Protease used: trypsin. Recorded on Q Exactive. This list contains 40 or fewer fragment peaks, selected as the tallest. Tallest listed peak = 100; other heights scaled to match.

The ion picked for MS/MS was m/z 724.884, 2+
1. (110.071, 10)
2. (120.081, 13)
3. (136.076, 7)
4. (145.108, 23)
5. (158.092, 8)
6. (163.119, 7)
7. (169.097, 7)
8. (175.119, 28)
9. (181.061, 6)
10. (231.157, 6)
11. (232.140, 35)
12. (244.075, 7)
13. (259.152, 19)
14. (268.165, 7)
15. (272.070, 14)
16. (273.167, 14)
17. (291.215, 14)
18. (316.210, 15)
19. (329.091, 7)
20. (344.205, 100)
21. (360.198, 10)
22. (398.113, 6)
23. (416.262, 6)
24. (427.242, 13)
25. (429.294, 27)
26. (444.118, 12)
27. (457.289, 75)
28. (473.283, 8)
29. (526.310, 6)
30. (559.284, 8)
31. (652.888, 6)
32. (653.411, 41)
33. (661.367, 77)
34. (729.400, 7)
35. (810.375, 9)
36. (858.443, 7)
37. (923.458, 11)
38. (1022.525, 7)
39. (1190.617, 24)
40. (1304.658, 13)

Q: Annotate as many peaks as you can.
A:
- F immonium, 120.081
- whole tag, 145.108
- y1-NH3, 158.092
- y1, 175.119
- a1, 231.157
- y2, 232.140
- b1, 259.152
- internal PAV, 268.165
- b3, 427.242
- b4, 526.310
- y8, 810.375
- y9, 923.458
- y10, 1022.525
- y12, 1190.617

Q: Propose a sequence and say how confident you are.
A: [iTRAQ4plex]-NPAVLSAASFDGR (99%)

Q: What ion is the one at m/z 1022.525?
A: Peak at m/z 1022.525, assigned y10: the last 10 residues (VLSAASFDGR), charge 1+.

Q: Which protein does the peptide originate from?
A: Protein transport protein Sec31A (Sec31a, Q3UPL0), residues 315 to 327.

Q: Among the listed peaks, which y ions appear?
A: y1, y2, y8, y9, y10 and y12.